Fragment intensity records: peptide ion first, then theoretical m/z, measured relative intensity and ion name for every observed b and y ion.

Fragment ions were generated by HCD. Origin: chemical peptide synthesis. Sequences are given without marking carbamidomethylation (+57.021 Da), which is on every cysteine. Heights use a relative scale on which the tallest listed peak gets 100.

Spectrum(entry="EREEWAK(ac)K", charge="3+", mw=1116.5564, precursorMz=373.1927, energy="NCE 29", mz=np.array([147.113, 194.631, 286.151, 317.218, 388.255, 415.194, 494.764, 544.236, 574.335, 730.315]), intensity=np.array([32, 5, 12, 100, 98, 15, 4, 51, 19, 4]), label=["y1", "y3++", "b2", "y2", "y3", "b3", "y7++", "b4", "y4", "b5"])

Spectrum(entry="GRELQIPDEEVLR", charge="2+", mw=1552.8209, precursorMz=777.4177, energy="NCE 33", mz=np.array([175.119, 387.271, 516.314, 645.357, 697.399, 760.384, 857.436, 909.479, 970.520, 1167.564]), intensity=np.array([67, 33, 17, 100, 50, 17, 83, 67, 17, 33]), label=["y1", "y3", "y4", "y5", "b6", "y6", "y7", "b8", "y8", "b10"])

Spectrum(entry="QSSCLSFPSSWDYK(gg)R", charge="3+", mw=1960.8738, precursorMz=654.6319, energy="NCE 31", mz=np.array([175.119, 216.098, 303.130, 417.257, 463.161, 484.733, 528.249, 576.245, 576.775, 580.320, 650.309, 663.277, 695.347, 750.367, 810.345, 881.426, 968.458, 1055.490, 1152.543, 1386.644]), intensity=np.array([12, 7, 8, 14, 6, 6, 5, 4, 100, 46, 16, 9, 84, 4, 13, 45, 47, 57, 61, 3]), label=["y1", "b2", "b3", "y2", "b4", "y6++", "y7++", "b5", "y8++", "y3", "y9++", "b6", "y4", "y11++", "b7", "y5", "y6", "y7", "y8", "y10"])

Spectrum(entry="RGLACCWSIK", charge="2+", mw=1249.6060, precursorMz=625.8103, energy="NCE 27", mz=np.array([147.113, 260.197, 327.214, 347.229, 398.251, 452.699, 496.215, 533.308, 558.282, 693.339, 718.312, 853.370, 904.392, 991.424, 1094.512, 1104.508]), intensity=np.array([92, 44, 8, 30, 6, 9, 27, 15, 24, 8, 31, 6, 41, 90, 13, 100]), label=["y1", "y2", "b3", "y3", "b4", "b7++", "b8++", "y4", "b5", "y5", "b6", "y6", "b7", "b8", "y9", "b9"])